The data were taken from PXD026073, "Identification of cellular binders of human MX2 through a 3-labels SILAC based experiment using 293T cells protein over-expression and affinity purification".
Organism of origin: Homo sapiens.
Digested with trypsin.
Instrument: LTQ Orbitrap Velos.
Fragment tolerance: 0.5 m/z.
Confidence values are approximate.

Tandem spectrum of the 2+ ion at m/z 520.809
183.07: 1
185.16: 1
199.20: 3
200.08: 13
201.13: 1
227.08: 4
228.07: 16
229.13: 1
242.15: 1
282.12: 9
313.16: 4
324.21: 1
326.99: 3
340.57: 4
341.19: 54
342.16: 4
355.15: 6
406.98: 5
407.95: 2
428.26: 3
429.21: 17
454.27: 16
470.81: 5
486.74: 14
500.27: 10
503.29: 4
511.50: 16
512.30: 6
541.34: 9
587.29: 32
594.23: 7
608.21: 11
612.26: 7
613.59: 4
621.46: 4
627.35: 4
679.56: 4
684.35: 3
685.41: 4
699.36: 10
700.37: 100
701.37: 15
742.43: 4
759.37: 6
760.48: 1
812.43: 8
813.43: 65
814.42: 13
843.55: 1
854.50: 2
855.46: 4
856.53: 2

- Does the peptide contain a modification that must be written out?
  Yep: a heavy SILAC label on R9.

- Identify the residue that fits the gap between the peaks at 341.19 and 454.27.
  The peaks are 113.08 apart, matching leucine or isoleucine (L/I) with residue mass 113.08.

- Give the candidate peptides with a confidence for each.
  NLILSAFPR[Label:13C(6)15N(4)]
How sure: secure
Next best: n/a

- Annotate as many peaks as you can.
  y1 (185.16) | y2 (282.12) | y3 (429.21) | y4 (500.27) | y5 (587.29) | y6 (700.37) | y7 (813.43) | b2 (228.07) | b3 (341.19) | b4 (454.27) | b5 (541.34) | b6 (612.26) | b7 (759.37) | b6-H2O (594.23) | b7-NH3 (742.43) | a2 (200.08) | a3 (313.16) | y6+i (701.37) | b7+i (760.48) | y7+i (814.42)